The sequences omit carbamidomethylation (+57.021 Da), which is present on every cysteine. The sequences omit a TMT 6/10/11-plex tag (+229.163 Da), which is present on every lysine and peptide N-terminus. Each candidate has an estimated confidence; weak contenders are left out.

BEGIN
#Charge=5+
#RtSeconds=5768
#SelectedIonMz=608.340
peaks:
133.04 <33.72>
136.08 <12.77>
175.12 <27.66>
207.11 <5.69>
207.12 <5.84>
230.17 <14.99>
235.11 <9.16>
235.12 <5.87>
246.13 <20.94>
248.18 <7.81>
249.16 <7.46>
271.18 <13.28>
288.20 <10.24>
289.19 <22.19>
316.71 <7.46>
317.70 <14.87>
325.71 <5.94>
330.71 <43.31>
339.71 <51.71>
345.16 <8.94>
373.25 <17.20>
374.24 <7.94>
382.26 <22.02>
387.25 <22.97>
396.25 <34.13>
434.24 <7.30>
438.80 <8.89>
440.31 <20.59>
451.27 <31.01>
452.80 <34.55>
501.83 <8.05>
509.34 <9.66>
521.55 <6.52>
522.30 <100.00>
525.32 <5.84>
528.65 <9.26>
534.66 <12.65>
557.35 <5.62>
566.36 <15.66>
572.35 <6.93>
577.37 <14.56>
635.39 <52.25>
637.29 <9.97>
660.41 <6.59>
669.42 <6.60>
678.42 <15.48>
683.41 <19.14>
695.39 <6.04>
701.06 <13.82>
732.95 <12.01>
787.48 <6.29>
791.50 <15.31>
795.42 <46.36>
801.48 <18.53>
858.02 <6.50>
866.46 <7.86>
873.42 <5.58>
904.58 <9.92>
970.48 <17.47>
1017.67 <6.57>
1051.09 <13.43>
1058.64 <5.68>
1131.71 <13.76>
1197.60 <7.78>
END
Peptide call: PIHTIILNPHVHLVGDDAACIAYIR
Estimated confidence: confident
Lower-ranked matches: n/a
Formula: C135[13C]4H222N37[15N]O36S | Bonds covered: 19 of 24 | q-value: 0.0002 | Organism: Mus musculus
What each peak is: {"175.12": "y1", "288.20": "y2", "451.27": "y3", "522.30": "y4", "635.39": "y5", "795.42": "y6", "866.46": "y7", "440.31": "b2", "577.37": "b3", "289.19": "b3²⁺", "678.42": "b4", "339.71": "b4²⁺", "791.50": "b5", "396.25": "b5²⁺", "904.58": "b6", "452.80": "b6²⁺", "1017.67": "b7", "509.34": "b7²⁺", "1131.71": "b8", "566.36": "b8²⁺", "683.41": "b10²⁺", "732.95": "b11²⁺", "801.48": "b12²⁺", "534.66": "b12³⁺", "858.02": "b13²⁺", "572.35": "b13³⁺", "1051.09": "b17²⁺", "701.06": "b17³⁺", "271.18": "y2-NH3", "434.24": "y3-NH3", "660.41": "b4-H2O", "330.71": "b4-H2O²⁺", "387.25": "b5-H2O²⁺", "557.35": "b8-H2O²⁺", "207.11": "AY-CO internal", "207.12": "PH-CO internal", "235.11": "AY internal", "235.12": "PH internal", "345.16": "ACI internal", "133.04": "imm. C(cam)", "136.08": "imm. Y", "230.17": "whole tag"}

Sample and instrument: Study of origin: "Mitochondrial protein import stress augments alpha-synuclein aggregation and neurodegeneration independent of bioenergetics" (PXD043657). The biological material was derived from Mus musculus. Mouse model of Parkinson disease expressing A53T alpha-synuclein was compared with the same model carrying a mild mitochondrial protein import clogger (Ant1 mutant). Detergent-insoluble fractions of spinal cord were analysed by TMT proteomics to find co-aggregating mitochondrial proteins. Protein digestion was performed with trypsin. Instrument used: Orbitrap Fusion Lumos.